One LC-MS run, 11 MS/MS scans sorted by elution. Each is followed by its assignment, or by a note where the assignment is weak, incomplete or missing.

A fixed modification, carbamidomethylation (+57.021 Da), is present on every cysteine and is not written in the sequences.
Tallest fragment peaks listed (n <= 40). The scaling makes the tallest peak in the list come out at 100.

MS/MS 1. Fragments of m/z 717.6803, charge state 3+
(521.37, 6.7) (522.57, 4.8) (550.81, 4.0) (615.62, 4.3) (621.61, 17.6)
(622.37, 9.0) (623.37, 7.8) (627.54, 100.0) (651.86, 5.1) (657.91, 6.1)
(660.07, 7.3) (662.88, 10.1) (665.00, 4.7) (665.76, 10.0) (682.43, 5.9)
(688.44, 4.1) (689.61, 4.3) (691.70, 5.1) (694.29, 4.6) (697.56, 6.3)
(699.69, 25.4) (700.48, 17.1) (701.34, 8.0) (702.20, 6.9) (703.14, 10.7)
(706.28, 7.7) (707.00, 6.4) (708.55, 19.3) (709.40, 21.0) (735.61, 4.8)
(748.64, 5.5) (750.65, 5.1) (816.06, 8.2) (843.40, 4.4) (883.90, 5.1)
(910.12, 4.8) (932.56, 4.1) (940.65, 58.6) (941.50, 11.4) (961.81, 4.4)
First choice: TGLPPSRN(deam)STSSQSQTSTASR
Chance of being right: 0.45
Not ruled out: TGLPPSRNSTSSQ(deam)SQTSTASR 0.30; none of these 0.25
Annotated peaks (top candidate):
- y18(3+), 627.54
- y18(2+), 940.65
- b7, 709.40
- b16(2+), 816.06
- y5, 521.37
- b13(2+), 657.91
- b18(2+), 910.12
- y16(2+), 843.40

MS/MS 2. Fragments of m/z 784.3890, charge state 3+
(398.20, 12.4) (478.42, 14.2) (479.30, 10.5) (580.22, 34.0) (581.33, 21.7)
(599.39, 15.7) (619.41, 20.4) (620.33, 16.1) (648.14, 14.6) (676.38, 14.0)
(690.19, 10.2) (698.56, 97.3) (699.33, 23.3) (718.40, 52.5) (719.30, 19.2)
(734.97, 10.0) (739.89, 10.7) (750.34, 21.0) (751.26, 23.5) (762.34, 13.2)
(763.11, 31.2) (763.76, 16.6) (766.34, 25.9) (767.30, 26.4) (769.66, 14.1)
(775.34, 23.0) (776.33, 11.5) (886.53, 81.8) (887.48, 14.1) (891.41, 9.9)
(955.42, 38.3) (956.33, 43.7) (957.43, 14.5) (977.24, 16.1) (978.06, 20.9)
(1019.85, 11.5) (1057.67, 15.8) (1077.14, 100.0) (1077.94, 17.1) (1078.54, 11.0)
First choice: TPPQRPPPQ(deam)GGPGQPQGM(ox)QPPGK
Chance of being right: 0.45
Not ruled out: TPPQ(deam)RPPPQGGPGQPQGM(ox)QPPGK 0.25; TPPQRPPPQGGPGQ(deam)PQGM(ox)QPPGK 0.05; none of these 0.25
Annotated peaks (top candidate):
- y21(2+), 1077.14
- b14(2+), 698.56
- y18(2+), 886.53
- y21(3+), 718.40
- y9, 955.42
- b5, 580.22
- y12(2+), 619.41
- b10, 1057.67
- y13(2+), 648.14
- y9(2+), 478.42
- y14(2+), 676.38
- y4, 398.20

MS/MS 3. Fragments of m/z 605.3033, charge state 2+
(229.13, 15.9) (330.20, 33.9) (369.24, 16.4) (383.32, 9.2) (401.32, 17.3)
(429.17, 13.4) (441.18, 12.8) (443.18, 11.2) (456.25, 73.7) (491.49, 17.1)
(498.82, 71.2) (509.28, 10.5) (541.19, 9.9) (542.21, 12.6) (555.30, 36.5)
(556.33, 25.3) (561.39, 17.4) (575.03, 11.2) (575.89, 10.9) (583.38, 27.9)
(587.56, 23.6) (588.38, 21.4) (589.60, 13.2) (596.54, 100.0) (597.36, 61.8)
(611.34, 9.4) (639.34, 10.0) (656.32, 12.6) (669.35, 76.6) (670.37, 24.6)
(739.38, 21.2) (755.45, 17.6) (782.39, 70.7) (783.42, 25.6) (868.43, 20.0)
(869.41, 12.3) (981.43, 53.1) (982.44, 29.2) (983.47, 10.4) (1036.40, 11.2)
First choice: VELEQ(deam)TYQAK
Chance of being right: 0.50
Not ruled out: VELEQTYQ(deam)AK 0.40
Annotated peaks (top candidate):
- prec-H2O(2+), 596.54
- y8, 981.43
- y8 M+1, 982.44
- b5-NH3, 583.38
- y6, 739.38
- y7, 868.43
- y8(2+), 491.49
- b2, 229.13
- y7 M+1, 869.41
- a4, 443.18
- y4, 509.28

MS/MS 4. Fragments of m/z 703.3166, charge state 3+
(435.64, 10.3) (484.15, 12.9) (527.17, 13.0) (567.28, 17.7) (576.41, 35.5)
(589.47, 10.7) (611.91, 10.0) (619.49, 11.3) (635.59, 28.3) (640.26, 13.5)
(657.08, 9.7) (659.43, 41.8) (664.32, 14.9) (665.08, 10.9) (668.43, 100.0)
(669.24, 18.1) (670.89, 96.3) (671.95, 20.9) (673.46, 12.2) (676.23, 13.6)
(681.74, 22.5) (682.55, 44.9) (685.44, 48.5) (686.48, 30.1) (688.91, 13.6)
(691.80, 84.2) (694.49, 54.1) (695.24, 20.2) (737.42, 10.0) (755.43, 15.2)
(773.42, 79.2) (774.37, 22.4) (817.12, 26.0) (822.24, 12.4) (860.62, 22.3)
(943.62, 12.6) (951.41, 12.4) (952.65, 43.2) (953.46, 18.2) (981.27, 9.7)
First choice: M(ox)GPSSSPIPSPSPS(ph)PTDSKR
Chance of being right: 0.45
Not ruled out: M(ox)GPSSSPIPSPSPSPTDS(ph)KR 0.30; M(ox)GPSSSPIPSPS(ph)PSPTDSKR 0.15; M(ox)GPSSSPIPSPSPSPT(ph)DSKR 0.10
Annotated peaks (top candidate):
- y12(2+), 668.43
- prec-H3PO4(3+), 670.89
- b8 or y14(2+), 773.42
- b14-H2O(2+), 694.49
- y18(2+), 952.65
- y10(2+), 576.41
- y18(3+), 635.59
- y15(2+), 817.12
- y16(2+), 860.62
- b8-H2O, 755.43
- y19(2+), 981.27

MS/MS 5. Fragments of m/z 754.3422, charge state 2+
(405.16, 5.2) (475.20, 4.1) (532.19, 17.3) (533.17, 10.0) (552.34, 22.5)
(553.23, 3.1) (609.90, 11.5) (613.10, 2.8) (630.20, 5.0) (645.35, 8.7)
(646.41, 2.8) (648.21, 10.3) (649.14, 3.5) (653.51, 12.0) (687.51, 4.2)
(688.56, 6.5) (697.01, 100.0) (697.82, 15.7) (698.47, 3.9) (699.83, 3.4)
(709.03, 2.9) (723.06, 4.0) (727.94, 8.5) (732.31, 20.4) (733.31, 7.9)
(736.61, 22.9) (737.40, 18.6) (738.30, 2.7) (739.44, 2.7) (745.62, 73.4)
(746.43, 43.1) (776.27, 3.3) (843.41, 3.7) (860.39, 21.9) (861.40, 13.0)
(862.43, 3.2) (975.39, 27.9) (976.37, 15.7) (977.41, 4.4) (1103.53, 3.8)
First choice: N(deam)SSDKDQSLGNWR
Chance of being right: 0.98
Not ruled out: -
Annotated peaks:
- y12(2+), 697.01
- prec-H2O(2+), 745.62
- y8, 975.39
- y9(2+), 552.34
- y7, 860.39
- y6, 732.31
- y4, 532.19
- y7 M+1, 861.40
- y11(2+), 653.51
- y10(2+), 609.90
- b6, 648.21
- b5, 533.17
- y5, 645.35
- y6 M+1, 733.31
- b4, 405.16
- b6-H2O, 630.20
- y3, 475.20
- y9, 1103.53
- y7-NH3, 843.41
- b6 M+1, 649.14
- b7, 776.27
- y5 M+1, 646.41

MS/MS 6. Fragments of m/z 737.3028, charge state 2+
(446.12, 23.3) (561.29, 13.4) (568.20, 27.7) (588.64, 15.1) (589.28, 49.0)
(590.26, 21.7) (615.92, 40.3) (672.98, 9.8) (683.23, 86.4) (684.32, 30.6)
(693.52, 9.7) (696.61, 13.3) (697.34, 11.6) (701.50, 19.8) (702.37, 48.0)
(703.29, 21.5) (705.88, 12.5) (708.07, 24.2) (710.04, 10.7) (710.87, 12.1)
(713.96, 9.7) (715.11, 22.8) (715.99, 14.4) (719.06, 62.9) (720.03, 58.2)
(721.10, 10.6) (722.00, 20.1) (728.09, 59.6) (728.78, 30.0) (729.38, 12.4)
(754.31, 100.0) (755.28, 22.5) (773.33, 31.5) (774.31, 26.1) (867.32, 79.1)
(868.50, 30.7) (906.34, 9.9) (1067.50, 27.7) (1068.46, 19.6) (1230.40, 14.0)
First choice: ENYGE(me)LADCCTK
Chance of being right: 0.90
Not ruled out: -
Annotated peaks:
- y6, 754.31
- y5, 683.23
- y7, 867.32
- prec-H2O(2+), 728.09
- b5-H2O, 589.28
- b6-H2O, 702.37
- y10(2+), 615.92
- b7-H2O, 773.33
- y7 M+1, 868.50
- y5 M+1, 684.32
- y9, 1067.50
- y4, 568.20
- b4-H2O, 446.12
- y6 M+1, 755.28
- y9 M+1, 1068.46
- y10, 1230.40
- b8, 906.34
- y11(2+), 672.98

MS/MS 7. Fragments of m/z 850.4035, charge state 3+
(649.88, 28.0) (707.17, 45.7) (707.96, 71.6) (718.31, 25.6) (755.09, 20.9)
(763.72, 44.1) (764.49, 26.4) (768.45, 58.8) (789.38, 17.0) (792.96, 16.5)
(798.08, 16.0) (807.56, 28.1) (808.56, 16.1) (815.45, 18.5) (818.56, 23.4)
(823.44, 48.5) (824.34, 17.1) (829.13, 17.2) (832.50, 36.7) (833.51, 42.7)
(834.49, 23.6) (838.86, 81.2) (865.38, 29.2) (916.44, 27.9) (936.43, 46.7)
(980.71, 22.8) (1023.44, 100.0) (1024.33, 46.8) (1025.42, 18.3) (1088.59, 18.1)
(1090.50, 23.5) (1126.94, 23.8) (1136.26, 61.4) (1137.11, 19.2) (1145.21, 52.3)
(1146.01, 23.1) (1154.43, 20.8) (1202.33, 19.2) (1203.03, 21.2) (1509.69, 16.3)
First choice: QLQ(deam)ELEDKQNADISAM(ox)QDTINK
Chance of being right: 0.30
Not ruled out: QLQELEDKQN(deam)ADISAM(ox)QDTINK 0.30; QLQELEDKQ(deam)NADISAM(ox)QDTINK 0.15; Q(deam)LQELEDKQNADISAM(ox)QDTINK 0.15
Annotated peaks (top candidate):
- y9, 1023.44
- b20(2+), 1145.21
- y9 M+1, 1024.33
- y8, 936.43
- b12(2+), 707.17
- b13(2+), 763.72
- y7, 865.38
- b14(2+), 807.56
- b11(2+), 649.88
- b16(2+), 916.44
- y6, 718.31
- y19(2+), 1090.50
- b17(2+), 980.71
- y20(2+), 1154.43
- b21(2+) or y21-H2O(2+), 1202.33
- b19(2+), 1088.59
- b13-NH3, 1509.69

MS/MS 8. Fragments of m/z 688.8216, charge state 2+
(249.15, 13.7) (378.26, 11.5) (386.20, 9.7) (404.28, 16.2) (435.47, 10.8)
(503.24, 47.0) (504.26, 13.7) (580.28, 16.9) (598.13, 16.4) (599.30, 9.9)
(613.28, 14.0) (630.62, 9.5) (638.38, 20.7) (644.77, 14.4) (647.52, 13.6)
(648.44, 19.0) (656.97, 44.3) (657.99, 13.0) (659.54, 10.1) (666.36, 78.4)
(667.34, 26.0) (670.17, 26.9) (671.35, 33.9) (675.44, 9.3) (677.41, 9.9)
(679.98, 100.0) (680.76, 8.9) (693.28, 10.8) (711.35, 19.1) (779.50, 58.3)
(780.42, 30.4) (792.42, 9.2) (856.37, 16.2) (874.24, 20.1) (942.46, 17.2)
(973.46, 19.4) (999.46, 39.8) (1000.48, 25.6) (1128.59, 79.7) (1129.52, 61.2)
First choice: TM(ox)EGYLYVQEK
Chance of being right: 0.99
Not ruled out: -
Annotated peaks:
- prec-H2O(2+), 679.98
- y9, 1128.59
- y5, 666.36
- y9 M+1, 1129.52
- y6, 779.50
- y4, 503.24
- y8, 999.46
- y6 M+1, 780.42
- y5 M+1, 667.34
- y8 M+1, 1000.48
- y10(2+), 638.38
- b7, 874.24
- b8, 973.46
- b6, 711.35
- y5-H2O, 648.44
- y7, 942.46
- b5-H2O, 580.28
- b5, 598.13
- b7-H2O, 856.37
- y3, 404.28
- b2, 249.15
- y4 M+1, 504.26
- b3, 378.26
- b6-H2O, 693.28
- y3-H2O, 386.20

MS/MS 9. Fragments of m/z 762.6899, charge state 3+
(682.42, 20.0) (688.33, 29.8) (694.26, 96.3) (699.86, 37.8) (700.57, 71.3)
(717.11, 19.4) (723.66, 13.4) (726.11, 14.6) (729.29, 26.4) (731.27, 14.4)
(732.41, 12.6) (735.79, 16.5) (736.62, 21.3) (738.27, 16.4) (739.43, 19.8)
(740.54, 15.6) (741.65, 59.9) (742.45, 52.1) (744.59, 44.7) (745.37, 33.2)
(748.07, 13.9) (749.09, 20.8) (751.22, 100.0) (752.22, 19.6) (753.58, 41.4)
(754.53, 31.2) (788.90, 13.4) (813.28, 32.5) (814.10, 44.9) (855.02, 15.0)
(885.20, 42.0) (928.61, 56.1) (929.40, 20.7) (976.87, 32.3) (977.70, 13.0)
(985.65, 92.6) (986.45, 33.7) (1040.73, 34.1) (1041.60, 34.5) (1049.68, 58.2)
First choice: TSQNSE(me)LNNM(ox)QDLVEDYKK
Chance of being right: 0.35
Not ruled out: none of these 0.65
Annotated peaks:
- y16(2+), 985.65
- y17(2+), 1049.68
- y15(2+), 928.61
- y14(2+), 885.20
- b13(2+), 753.58
- y11(2+), 699.86
- y13(2+), 813.28
- y18(3+), 729.29
- y5, 682.42

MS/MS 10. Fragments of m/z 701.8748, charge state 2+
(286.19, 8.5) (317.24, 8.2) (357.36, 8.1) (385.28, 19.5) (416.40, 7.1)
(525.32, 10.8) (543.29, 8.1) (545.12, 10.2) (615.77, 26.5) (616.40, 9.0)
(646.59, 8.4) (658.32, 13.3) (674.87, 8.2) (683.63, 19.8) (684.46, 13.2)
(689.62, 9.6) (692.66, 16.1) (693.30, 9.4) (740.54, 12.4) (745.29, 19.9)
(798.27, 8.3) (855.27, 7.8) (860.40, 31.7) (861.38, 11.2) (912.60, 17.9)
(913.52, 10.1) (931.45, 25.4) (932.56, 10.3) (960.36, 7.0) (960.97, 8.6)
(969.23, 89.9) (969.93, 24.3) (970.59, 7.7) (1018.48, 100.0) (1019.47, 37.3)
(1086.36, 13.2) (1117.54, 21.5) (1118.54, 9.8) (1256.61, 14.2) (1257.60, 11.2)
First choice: TALVSADGE(me)EVAVK
Chance of being right: 0.70
Not ruled out: TALVSADGEE(me)VAVK 0.15; none of these 0.15
Annotated peaks (top candidate):
- y10, 1018.48
- y10 M+1, 1019.47
- y8, 860.40
- y12(2+), 615.77
- y9, 931.45
- y11, 1117.54
- y7, 745.29
- b4, 385.28
- prec-H2O(2+), 692.66
- b13, 1256.61
- b7, 658.32
- b11, 1086.36
- y8 M+1, 861.38
- b13 M+1, 1257.60
- b6-H2O, 525.32
- y9 M+1, 932.56
- y11 M+1, 1118.54
- b3, 286.19
- y3, 317.24
- b6, 543.29
- y4, 416.40

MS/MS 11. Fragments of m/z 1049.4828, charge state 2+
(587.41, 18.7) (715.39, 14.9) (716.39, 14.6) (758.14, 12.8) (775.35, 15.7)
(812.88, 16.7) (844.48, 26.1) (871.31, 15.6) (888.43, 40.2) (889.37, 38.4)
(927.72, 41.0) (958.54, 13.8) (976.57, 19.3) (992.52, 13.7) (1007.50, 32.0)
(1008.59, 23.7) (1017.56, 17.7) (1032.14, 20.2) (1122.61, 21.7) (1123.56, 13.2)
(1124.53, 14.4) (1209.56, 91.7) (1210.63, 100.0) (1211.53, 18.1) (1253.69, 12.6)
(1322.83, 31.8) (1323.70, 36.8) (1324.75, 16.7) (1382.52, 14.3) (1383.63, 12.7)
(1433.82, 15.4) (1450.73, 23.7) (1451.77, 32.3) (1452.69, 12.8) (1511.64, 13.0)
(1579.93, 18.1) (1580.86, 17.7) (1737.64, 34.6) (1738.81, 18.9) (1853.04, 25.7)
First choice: DQM(ox)QQQLSDYEQ(deam)LLDVK
Chance of being right: 0.25
Not ruled out: DQM(ox)QQ(deam)QLSDYEQLLDVK 0.20; DQM(ox)QQQ(deam)LSDYEQLLDVK 0.15; DQM(ox)Q(deam)QQLSDYEQLLDVK 0.05; none of these 0.35
Annotated peaks (top candidate):
- y10, 1210.63
- b7, 888.43
- y11, 1323.70
- b14, 1737.64
- y12, 1451.77
- y8, 1008.59
- b14 M+1, 1738.81
- y5, 587.41
- y13, 1579.93
- y10 M+1, 1211.53
- y13 M+1, 1580.86
- y11 M+1, 1324.75
- b6, 775.35
- b7-NH3, 871.31
- y12-H2O, 1433.82
- b11, 1382.52
- y9, 1123.56
- b12, 1511.64
- y12 M+1, 1452.69
- b11 M+1, 1383.63
- b10, 1253.69

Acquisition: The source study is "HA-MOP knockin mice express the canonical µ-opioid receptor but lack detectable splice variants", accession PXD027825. The origin of the sample is Mus musculus. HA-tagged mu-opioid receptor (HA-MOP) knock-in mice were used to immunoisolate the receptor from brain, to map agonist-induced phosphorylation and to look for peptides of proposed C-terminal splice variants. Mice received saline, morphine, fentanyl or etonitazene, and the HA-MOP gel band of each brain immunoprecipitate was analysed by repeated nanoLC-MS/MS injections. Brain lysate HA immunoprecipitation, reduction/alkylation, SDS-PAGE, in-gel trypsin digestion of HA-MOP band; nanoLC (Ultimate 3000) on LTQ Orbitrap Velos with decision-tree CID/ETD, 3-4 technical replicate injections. Conditions of this sample: material: brain HA immunoprecipitate, HA-MOP gel band; genotype: HA-MOP knock-in (HA-tagged Oprm1); treatment: etonitazene; dose: 30 µg/kg i.p; time: 30 min; extract: anti-HA immunoprecipitation, in-gel tryptic digest. enzyme=trypsin. Tandem mass spectra were obtained on LTQ Orbitrap Velos by means of CID fragmentation. Fragment masses are of low resolution, good to about 0.5 m/z.